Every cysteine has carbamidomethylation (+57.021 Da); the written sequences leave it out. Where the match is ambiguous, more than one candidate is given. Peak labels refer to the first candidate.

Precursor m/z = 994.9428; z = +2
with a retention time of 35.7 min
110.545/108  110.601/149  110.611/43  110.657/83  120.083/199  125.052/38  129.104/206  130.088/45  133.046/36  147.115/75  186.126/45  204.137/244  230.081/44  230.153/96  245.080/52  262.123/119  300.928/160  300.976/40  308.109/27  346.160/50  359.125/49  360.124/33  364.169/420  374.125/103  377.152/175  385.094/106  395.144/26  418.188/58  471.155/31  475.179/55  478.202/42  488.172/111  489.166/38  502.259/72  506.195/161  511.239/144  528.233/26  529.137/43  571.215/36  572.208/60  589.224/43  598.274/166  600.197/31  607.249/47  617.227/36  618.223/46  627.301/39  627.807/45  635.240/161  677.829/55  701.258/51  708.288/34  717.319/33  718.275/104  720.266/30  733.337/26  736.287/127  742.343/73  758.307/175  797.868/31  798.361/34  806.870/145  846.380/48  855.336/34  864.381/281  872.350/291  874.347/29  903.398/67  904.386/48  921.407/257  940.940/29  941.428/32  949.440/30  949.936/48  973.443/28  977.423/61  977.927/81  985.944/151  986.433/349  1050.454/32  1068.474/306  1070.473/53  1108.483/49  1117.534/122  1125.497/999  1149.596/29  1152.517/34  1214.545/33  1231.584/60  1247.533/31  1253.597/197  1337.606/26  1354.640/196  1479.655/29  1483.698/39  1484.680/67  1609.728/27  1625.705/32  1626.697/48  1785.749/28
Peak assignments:
147.115,y1 +K
204.137,y2 +G
364.169,y3 +C
511.239,y4 +F
598.274,y5 +S
758.307,y6 +C
872.350,y7 +N
1068.474,y9 +PV
1125.497,y10 +G
1253.597,y11 +K
627.301,y11 2+
1354.640,y12 +T
677.829,y12 2+
1483.698,y13 +E
742.343,y13 2+
806.870,y14 2+ +E
262.123,b2 +FN
377.152,b3 +D
506.195,b4 +E
635.240,b5 +E
736.287,b6 +T
864.381,b7 +K
921.407,b8 +G
1117.534,b10 +PV
1231.584,b11 +N
1625.705,b14 +CSF
1785.749,b15 +C
129.104,y1-H2O
130.088,y1-NH3
186.126,y2-H2O
346.160,y3-H2O
1050.454,y9-H2O
1337.606,y12-NH3
733.337,y13-H2O 2+
797.868,y14-H2O 2+
798.361,y14-NH3 2+
360.124,b3-NH3
489.166,b4-NH3
617.227,b5-H2O
718.275,b6-H2O
846.380,b7-H2O
903.398,b8-H2O
904.386,b8-NH3
1214.545,b11-NH3
478.202,a4
607.249,a5
985.944,precursor-H2O 2+
986.433,precursor-NH3 2+
230.081,internal-ND
230.153,internal-TK
245.080,internal-DE
308.109,internal-FC
359.125,internal-NDE
374.125,internal-DEE
395.144,internal-CSF
488.172,internal-NDEE
120.083,immonium F
133.046,immonium C(cam)
627.807,y11 2+ isotope
1626.697,b14 isotope
Sequence: FNDEETKGPVNCSFCGK (confidence 99%)
Chemical formula: C83H125N23O30S2; Monoisotopic mass: 1987.8404 Da; Precursor error: +15.4 ppm; Backbone bonds with an ion: 14 of 16; Neutral mass: 1987.871 Da; Order taken from the database: F1-N2, P9-V10

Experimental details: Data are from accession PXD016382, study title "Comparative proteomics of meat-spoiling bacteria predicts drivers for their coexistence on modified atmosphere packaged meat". Sample conditions: material: bacterial cells; medium: meat simulation medium; time: exponential growth phase. The digestion used trypsin. Spectra were acquired by HCD fragmentation; the instrument was Q Exactive HF-X.